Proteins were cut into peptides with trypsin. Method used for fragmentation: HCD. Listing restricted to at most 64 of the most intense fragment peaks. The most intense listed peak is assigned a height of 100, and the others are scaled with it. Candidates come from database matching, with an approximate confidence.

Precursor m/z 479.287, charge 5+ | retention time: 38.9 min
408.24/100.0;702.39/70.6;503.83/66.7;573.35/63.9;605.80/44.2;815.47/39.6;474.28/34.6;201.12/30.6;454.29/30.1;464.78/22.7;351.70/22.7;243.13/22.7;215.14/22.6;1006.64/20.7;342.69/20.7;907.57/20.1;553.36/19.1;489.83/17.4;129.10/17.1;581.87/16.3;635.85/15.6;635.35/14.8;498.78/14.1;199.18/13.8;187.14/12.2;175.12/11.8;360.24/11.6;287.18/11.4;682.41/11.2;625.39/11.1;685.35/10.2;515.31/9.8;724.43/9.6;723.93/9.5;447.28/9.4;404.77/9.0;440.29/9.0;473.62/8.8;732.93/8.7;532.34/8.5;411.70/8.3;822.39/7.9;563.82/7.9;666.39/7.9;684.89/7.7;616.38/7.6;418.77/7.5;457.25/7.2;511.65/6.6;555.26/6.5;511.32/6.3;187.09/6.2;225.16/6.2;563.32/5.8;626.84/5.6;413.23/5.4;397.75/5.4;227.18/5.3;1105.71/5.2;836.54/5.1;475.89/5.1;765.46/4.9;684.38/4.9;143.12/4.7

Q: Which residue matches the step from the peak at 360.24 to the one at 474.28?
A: Delta = 114.04; match: asparagine (N) (residue mass 114.04).

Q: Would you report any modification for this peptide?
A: No reportable modification.

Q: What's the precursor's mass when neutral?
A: 2391.399 Da; that is (m/z − 1.00728) times 5.

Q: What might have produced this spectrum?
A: IKDRLPLAVVGSNTIIEVNGKR
Est. probability: 99%

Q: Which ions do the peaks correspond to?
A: 175.12 y(1); 187.14 TI-28 internal; 199.18 II-28 internal; 215.14 TI internal; 225.16 b(2)-17; 227.18 II internal; 243.13 IE internal; 287.18 y(5)(2+); 342.69 y(6)-18(2+); 351.70 y(6)(2+); 360.24 y(3); 408.24 y(7)(2+); 418.77 b(7)(2+); 454.29 b(8)(2+); 457.25 y(4)-17; 464.78 y(8)(2+); 474.28 y(4); 475.89 parent-17(5+); 503.83 b(9)(2+); 515.31 y(9)(2+); 553.36 b(10)(2+); 563.32 y(10)-18(2+); 563.82 y(10)-17(2+); 573.35 y(5); 581.87 b(11)(2+); 616.38 b(12)-18(2+); 625.39 b(12)(2+); 635.35 y(12)-18(2+); 635.85 y(12)-17(2+); 682.41 b(13)(2+); 684.38 y(6)-18; 684.89 y(13)-18(2+); 702.39 y(6); 723.93 b(14)-18(2+); 724.43 b(14)-18(2+)+i; 732.93 b(14)(2+); 815.47 y(7); 836.54 b(7); 907.57 b(8); 1006.64 b(9); 1105.71 b(10)